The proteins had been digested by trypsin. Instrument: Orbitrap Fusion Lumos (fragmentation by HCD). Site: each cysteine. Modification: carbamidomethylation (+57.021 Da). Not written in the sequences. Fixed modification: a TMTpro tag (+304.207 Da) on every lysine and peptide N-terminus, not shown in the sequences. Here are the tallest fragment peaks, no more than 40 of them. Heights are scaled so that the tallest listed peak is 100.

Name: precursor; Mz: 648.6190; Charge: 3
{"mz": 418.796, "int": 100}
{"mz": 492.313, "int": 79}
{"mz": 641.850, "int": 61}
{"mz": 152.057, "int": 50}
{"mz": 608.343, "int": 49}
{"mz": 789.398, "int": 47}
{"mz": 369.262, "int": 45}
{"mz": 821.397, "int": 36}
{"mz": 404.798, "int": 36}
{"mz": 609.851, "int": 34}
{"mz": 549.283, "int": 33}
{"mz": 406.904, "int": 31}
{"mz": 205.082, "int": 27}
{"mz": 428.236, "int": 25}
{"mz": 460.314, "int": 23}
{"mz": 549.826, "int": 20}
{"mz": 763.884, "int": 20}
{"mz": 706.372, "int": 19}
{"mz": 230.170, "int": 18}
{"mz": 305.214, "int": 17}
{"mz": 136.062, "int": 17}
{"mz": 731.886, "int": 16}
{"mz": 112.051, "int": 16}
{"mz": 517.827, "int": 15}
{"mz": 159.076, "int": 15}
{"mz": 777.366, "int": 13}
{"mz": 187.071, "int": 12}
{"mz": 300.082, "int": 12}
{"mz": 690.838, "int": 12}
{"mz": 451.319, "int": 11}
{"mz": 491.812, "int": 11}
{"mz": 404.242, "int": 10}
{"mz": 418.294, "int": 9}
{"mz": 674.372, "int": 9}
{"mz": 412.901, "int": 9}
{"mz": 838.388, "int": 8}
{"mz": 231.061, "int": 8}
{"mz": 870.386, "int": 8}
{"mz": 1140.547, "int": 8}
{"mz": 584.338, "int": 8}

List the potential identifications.
KVM(ox)DS(ph)DEDDAD
Confidence: very strong

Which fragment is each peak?
205.082 is y2, 369.262 is b1++, 418.796 is b2++, 492.313 is b3++, 549.826 is b4++, 690.838 is b6++, 870.386 is b9++, 187.071 is y2-H2O, 584.338 is b5-H3PO4++, 641.850 is b6-H3PO4++, 706.372 is b7-H3PO4++, 763.884 is b8-H3PO4++, 821.397 is b9-H3PO4++, 231.061 is internal DD, 305.214 is intact tag

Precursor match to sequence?
The m/z should be 648.6194 in theory, so the error is -0.6 ppm.

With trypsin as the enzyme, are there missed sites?
Count: 1. Location: after K1.

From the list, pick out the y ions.
y2.

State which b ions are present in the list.
b1, b2, b3, b4, b6 and b9.